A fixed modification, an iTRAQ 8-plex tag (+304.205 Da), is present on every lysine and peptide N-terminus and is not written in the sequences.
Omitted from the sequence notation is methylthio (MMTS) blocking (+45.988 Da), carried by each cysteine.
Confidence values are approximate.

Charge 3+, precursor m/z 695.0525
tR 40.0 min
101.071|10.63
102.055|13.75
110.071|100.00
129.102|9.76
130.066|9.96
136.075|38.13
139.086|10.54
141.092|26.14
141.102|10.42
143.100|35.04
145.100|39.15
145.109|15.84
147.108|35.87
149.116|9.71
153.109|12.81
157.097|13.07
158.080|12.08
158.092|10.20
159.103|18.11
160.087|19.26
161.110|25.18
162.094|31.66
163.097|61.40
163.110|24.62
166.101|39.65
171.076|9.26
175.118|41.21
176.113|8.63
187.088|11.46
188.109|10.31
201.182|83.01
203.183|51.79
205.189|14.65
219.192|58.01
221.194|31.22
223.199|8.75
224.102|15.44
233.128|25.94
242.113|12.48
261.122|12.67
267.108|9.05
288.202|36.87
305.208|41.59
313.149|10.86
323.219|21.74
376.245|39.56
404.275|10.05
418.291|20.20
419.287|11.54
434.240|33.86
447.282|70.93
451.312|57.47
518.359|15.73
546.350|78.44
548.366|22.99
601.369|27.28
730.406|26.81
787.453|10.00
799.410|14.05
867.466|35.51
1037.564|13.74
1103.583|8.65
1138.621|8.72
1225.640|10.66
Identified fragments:
y_1	175.118
y_2	288.202
y_5	601.369
y_6	730.406
y_7	867.466
y_7^2	434.240
y_9	1037.564
y_10	1138.621
y_11	1225.640
b_1	376.245
b_2	447.282
b_3	546.350
b_6	787.453
b_10	1103.583
y_1-NH3	158.092
a_2	419.287
a_3	518.359
int PSG-H2O	224.102
int PSG	242.113
int PSGA	313.149
imm E	102.055
imm H	110.071
intact tag	305.208
Sequence: AAVPSGASTGIHEALELR, 0.99
PTMs: only the fixed ones; Chemical formula: C83[13C]7H151N26[15N]O29; Calculated monoisotopic mass: 2082.1376 Da; Mass error: -0.9 ppm; Protein match: Enolase (enol-1, A0A0V1F7F2); Protein positions: 55-72; Protein's organism: Trichinella pseudospiralis; Order not shown by the fragments: P4-G6, A14-E16

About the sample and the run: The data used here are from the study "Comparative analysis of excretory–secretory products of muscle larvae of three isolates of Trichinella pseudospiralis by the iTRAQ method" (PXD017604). The sample under study is from Trichinella pseudospiralis. Excretory-secretory products of muscle larvae from three geographic isolates of Trichinella pseudospiralis (Russia, USA, Australia) were compared by iTRAQ-based quantitative proteomics. Each isolate was labelled with two iTRAQ channels, and all six were pooled, so every run holds all isolates. The sample: material: excretory-secretory products of muscle larvae; time: muscle larva stage; isolates mixed: USA, Australia, Russia (2 channels each). Proteolytic enzyme: trypsin. The mass spectrometer was Q Exactive.